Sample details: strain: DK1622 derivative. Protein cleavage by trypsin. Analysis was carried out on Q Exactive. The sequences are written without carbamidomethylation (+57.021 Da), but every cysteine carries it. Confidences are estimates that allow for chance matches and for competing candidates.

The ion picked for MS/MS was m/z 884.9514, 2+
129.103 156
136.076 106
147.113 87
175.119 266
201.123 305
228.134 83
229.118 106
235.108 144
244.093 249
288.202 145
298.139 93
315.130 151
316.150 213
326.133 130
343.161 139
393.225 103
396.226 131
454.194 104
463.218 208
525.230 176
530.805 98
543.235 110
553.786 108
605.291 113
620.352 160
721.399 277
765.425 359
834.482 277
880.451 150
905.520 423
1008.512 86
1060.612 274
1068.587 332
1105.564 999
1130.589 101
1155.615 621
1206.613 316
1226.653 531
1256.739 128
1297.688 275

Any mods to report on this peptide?
None to report.

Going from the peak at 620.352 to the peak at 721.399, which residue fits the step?
A gap of 101.047 fits threonine (T), residue mass 101.048.

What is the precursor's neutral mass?
Take the m/z, subtract 1.00728, multiply what remains by 2, and you get 1767.888 Da.

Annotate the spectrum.
y1 +R (175.119) | y3 +FA (393.225) | y6 +GAV (620.352) | y7 +T (721.399) | y8 +L (834.482) | y9 +A (905.520) | y10 +Y (1068.587) | y11 +S (1155.615) | y12 +A (1226.653) | y13 +A (1297.688) | b2 +EV (229.118) | b3-H2O (326.133) | b4-H2O (454.194) | b5-H2O (525.230) | a2 (201.123) | a3 (316.150) | int(GAV) (228.134) | int(DQ) (244.093) | int(DQA) (315.130) | int(VDQ) (343.161) | imm. Y (136.076)

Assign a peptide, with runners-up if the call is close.
EVDQAASYALTGAVFAR (prob. 0.99)
Another precursor seems to contribute: FSLDVTPGADSAGYIVR (2+, m/z 884.45): b2 (235.108) | b4 (463.218) | y7 (765.425) | y8 (880.451) | y10 (1008.512) | y11 (1105.564) | y12 (1206.613)